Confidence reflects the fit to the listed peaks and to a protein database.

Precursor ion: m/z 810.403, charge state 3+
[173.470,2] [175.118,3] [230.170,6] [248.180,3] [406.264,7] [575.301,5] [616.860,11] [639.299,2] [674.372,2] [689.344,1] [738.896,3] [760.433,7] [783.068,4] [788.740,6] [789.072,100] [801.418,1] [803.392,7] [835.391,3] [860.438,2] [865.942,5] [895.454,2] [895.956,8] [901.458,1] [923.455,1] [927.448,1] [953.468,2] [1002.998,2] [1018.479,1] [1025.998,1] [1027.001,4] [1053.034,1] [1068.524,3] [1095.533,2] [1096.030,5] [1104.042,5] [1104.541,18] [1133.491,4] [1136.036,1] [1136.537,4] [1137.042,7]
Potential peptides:
1) [+229.1629]-M[+15.9949]FDNAEEDK[+229.1629]DLASQVSR (prob. 0.99)
Mods: a TMT 6/10/11-plex tag on the N-terminus, oxidation on M1 and a TMT 6/10/11-plex tag on K9
Molecular formula: C96[13C]8H167N25[15N]2O37S
Calculated mass: 2428.1946 Da
Bond coverage: 9 of 16
From protein: Protein phosphatase 2C homolog 2 (CTHT_0050940, G0SD91)
Precursor neutral mass: 2428.187 Da
Annotation:
* 175.12 = y1
* 230.17 = whole tag
* 575.30 = b3-CH4SO
* 616.86 = y9++
* 639.30 = b3
* 674.37 = y10++
* 689.34 = b4-CH4SO
* 738.90 = y11++
* 760.43 = y7
* 789.07 = parent-CH4SO+++
* 835.39 = b10++
* 895.96 = y14++
* 927.45 = b12++
* 953.47 = y15++
* 1026.00 = b14-H2O++
* 1027.00 = y16++
* 1133.49 = b8-CH4SO

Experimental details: Taxon: Thermochaetoides thermophila. Experimental condition: strain: CGMCC 3.17990; material: mycelium; medium: CCM medium; time: 3 days growth; temperature: 30, 50 and 55 °C mixed in one TMT set; fraction: 5. Digest: trypsin. Data were collected with HCD fragmentation on Q Exactive Plus.